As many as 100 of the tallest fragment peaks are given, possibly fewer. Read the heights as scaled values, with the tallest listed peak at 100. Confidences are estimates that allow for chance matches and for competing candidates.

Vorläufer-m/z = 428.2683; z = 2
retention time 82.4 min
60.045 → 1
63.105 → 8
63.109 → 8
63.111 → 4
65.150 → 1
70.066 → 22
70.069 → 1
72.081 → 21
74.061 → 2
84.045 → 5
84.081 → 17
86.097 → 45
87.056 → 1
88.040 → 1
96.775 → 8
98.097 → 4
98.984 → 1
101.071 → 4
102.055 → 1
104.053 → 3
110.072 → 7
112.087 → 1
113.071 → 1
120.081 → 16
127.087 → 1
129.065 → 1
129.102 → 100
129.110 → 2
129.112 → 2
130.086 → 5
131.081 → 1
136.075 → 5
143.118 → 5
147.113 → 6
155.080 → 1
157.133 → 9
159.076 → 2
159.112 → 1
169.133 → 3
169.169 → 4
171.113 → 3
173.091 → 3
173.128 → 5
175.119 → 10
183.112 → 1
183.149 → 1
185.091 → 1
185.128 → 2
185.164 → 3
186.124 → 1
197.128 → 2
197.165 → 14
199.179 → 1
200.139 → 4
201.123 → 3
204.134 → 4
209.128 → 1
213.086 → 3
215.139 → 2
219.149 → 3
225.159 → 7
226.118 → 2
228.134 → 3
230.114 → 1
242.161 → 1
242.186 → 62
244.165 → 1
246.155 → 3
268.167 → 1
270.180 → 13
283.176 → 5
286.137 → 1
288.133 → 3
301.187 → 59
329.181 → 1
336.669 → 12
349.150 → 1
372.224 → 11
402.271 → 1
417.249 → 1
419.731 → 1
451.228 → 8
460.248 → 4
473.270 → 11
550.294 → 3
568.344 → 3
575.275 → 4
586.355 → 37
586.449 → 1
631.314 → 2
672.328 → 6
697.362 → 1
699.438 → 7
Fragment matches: 147.113 -> y(1)+ +K | 204.134 -> y(2)+ +G | 301.187 -> y(3)+ +P | 372.224 -> y(4)+ +A | 473.270 -> y(5)+ +T | 586.355 -> y(6)+ +L | 699.438 -> y(7)+ +I | 270.180 -> b(2)+ +(cam)-VI | 130.086 -> y(1)-NH3+ | 186.124 -> y(2)-H2O+ | 283.176 -> y(3)-H2O+ | 228.134 -> y(5)-H2O++ | 568.344 -> y(6)-H2O+ | 129.102 -> a(1)+ | 242.186 -> a(2)+ | 127.087 -> internal PG-CO | 155.080 -> internal PG | 173.091 -> internal TA | 197.128 -> internal LT-H2O | 215.139 -> internal LT | 226.118 -> internal APG | 70.066 -> P immonium | 72.081 -> V immonium | 74.061 -> T immonium | 84.081 -> K-NH3 immonium | 86.097 -> L/I immonium
Call: (cam)-VILTAPGK 0.65 or (cam)-VLITAPGK 0.20
These differ only by I and L, which have the same mass.
Precursor neutral mass: 854.522 Da

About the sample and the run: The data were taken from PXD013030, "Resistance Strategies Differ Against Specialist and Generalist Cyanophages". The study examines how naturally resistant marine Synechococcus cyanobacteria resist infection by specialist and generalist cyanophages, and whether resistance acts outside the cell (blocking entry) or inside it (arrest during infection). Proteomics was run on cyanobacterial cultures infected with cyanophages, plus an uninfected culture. Recorded for this sample: organism: Synechococcus; treatment: cyanophage infection. Protease used: trypsin. For these measurements the instrument was Q Exactive and fragmentation was done by HCD.